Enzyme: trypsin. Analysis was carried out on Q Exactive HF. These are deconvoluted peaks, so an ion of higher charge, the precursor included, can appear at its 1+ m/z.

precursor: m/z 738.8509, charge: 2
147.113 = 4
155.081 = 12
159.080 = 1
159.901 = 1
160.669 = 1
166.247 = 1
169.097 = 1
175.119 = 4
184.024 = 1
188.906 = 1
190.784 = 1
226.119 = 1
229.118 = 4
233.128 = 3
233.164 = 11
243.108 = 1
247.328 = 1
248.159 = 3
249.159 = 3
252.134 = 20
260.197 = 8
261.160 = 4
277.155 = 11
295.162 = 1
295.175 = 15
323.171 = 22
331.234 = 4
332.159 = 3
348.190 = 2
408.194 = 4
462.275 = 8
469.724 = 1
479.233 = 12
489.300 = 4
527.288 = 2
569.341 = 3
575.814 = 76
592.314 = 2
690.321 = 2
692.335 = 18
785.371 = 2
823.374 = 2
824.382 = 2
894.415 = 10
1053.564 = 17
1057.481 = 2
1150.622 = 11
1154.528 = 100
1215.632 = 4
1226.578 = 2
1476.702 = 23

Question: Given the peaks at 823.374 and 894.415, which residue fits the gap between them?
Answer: For a gap of 71.041, the match is alanine (A), with residue mass 71.037.

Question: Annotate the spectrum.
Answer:
155.08 b(2)
169.10 int PA
175.12 y(1)
226.12 int GPA
252.13 b(3)
295.18 a(4)
323.17 b(4)
332.16 int APY
690.32 y(12)²⁺
692.34 y(5)
785.37 b(8)
823.37 y(6)
894.42 y(7)
1057.48 y(8)
1154.53 y(9)
1476.70 p

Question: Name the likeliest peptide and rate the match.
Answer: PGPAPYAMPEYQR
Estimated confidence: 0.99
Competing matches: -